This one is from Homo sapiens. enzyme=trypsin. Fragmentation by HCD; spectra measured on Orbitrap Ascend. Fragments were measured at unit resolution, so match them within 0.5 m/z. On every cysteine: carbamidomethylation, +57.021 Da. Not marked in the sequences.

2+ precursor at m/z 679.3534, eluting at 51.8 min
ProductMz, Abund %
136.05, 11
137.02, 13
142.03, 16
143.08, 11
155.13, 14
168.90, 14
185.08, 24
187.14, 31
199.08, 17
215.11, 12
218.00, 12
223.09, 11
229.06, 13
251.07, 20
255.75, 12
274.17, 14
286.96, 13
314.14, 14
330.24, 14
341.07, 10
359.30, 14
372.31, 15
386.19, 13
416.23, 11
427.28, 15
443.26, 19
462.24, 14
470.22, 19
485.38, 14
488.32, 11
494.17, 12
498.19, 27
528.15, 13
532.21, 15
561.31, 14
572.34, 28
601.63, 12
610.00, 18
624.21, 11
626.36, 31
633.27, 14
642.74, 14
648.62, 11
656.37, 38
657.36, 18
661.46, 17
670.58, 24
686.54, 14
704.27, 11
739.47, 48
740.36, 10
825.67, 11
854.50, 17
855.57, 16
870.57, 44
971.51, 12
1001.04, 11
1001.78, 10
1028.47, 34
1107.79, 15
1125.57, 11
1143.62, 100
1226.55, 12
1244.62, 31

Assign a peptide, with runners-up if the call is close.
ITDGTMLQAIER(+10)
Chance of being right: 99%
Alternatives: none close

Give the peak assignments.
y(1)+ 185.08, y(2)+ 314.14, y(3)+ 427.28, y(4)+ 498.19, y(5)+ 626.36, y(6)+ 739.47, y(7)+ 870.57, y(8)+ 971.51, y(9)+ 1028.47, y(10)+ 1143.62, y(10)++ 572.34, y(11)+ 1244.62, b(2)+ 215.11, b(3)+ 330.24, b(5)+ 488.32, y(10)-H2O+ 1125.57, b(5)-H2O+ 470.22, a(2)+ 187.14, a(4)+ 359.30, prec-H2O++ 670.58, y(6)+ isotope 740.36